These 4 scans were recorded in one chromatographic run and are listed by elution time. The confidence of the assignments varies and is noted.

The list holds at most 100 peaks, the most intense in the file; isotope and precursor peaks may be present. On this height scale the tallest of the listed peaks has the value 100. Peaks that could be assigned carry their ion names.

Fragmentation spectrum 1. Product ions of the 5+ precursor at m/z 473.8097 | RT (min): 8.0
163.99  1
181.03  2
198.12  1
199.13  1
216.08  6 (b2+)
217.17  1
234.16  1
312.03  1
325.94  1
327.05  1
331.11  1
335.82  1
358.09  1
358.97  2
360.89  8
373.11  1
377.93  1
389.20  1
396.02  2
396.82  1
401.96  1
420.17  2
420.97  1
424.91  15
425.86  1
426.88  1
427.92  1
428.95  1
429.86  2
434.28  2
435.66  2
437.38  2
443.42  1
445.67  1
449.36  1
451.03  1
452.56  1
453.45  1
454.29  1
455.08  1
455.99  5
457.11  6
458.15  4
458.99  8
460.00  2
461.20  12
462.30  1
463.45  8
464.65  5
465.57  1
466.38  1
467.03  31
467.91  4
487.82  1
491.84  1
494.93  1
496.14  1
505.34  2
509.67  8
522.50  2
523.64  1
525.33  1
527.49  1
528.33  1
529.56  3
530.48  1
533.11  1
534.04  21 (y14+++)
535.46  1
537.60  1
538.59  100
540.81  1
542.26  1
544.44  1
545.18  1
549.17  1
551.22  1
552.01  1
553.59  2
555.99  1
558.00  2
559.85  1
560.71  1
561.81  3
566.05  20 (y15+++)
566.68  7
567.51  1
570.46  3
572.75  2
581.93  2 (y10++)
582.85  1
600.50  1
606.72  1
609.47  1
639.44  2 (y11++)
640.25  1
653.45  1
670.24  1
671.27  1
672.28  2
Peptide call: SQDSDHPPSHDTQPGEHQKTH (prob. 0.99)
Formula: C96H141N33O38
Monoisotopic mass: 2364.0115 Da
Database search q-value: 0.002

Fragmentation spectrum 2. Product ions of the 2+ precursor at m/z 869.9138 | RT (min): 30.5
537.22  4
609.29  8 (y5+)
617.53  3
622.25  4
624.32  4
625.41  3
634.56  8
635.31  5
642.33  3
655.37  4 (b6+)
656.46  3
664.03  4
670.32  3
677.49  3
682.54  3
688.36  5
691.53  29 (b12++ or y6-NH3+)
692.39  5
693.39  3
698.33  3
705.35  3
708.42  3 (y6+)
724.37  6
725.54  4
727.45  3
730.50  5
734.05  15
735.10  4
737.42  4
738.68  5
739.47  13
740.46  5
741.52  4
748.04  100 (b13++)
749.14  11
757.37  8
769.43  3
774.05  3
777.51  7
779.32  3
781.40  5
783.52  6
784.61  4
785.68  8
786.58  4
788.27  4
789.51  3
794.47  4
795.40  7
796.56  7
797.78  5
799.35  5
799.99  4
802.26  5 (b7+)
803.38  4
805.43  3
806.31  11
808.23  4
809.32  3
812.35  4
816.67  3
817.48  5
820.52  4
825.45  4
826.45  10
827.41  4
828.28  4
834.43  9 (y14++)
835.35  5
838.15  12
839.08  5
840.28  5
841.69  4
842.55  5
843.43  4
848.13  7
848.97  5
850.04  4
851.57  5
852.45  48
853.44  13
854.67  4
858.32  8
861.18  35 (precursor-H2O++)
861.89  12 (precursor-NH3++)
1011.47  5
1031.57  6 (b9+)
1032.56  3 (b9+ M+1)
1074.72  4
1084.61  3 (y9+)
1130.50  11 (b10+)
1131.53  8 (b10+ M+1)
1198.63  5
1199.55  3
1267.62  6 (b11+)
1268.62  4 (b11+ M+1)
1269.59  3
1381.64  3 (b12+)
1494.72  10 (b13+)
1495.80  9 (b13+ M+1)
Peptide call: APGHYEFTQVHNLPE (prob. 0.99)
Formula: C79H111N21O24
Monoisotopic mass: 1737.8111 Da
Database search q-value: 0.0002

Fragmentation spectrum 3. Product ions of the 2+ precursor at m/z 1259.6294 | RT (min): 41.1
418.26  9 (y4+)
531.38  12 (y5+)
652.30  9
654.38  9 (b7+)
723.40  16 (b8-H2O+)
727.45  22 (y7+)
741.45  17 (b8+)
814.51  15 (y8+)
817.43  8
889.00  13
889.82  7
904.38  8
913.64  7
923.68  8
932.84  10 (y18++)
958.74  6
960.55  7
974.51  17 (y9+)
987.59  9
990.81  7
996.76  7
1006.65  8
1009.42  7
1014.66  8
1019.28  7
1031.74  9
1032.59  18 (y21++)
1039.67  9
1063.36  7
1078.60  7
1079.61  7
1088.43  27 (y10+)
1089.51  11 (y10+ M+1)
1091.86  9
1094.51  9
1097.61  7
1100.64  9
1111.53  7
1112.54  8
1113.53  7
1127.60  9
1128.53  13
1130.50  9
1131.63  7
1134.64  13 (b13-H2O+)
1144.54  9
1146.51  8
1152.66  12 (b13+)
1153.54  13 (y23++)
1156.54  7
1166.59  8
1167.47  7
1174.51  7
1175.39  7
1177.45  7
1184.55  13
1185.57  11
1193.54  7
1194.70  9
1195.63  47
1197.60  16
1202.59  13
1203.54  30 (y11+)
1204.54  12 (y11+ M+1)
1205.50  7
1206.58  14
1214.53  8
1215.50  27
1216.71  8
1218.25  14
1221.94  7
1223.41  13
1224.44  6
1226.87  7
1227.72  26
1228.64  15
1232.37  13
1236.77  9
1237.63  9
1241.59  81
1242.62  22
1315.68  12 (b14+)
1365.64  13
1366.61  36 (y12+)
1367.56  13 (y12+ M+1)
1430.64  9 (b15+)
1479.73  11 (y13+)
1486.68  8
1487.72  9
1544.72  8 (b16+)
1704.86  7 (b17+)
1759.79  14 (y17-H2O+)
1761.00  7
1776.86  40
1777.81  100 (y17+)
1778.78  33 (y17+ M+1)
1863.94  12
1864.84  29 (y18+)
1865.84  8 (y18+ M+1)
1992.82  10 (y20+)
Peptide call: VLLEAGASPGGSIYN(deam)NC(cam)SPVLTAAR (prob. 0.80) / VLLEAGASPGGSIYNN(deam)C(cam)SPVLTAAR (prob. 0.15)
The site of the modification is ambiguous.

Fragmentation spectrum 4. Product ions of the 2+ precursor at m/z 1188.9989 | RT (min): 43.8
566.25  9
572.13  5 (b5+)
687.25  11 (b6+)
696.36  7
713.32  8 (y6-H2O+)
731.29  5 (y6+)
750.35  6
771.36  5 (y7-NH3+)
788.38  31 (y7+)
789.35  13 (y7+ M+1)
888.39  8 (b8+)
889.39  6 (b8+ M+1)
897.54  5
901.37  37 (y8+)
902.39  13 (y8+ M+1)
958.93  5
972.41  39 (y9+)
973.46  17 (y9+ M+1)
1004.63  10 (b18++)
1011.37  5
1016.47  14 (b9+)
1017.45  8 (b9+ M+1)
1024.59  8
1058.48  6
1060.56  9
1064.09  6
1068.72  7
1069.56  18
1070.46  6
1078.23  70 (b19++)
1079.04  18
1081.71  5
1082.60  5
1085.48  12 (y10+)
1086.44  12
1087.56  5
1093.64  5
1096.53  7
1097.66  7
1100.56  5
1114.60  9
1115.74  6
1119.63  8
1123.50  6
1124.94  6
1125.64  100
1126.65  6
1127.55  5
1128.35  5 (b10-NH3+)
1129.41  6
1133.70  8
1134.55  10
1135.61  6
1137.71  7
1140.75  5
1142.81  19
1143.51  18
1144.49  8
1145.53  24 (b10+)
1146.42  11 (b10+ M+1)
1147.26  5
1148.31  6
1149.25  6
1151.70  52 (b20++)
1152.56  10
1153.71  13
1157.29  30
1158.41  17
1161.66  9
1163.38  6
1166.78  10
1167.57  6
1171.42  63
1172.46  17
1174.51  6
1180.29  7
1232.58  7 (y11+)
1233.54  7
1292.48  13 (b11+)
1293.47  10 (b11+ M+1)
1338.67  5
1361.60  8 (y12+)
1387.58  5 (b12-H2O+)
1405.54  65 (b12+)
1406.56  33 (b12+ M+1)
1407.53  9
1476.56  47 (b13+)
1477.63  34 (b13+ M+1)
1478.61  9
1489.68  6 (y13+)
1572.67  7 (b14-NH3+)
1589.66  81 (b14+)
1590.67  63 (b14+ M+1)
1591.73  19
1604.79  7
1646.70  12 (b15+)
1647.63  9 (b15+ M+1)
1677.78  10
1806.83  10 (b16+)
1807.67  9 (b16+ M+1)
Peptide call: HGYDVDSNQEM(ox)IALGC(cam)SNFFG (prob. 0.99)
Formula: C101H145N27O36S2
Monoisotopic mass: 2375.9787 Da
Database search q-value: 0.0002

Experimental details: Experimental condition: run type: standard; material: synthetic tryptic peptide pool. Measured on Orbitrap Fusion ETD (CID). Fragment masses are of low resolution, good to about 0.5 m/z. Sample: chemically synthesised peptides.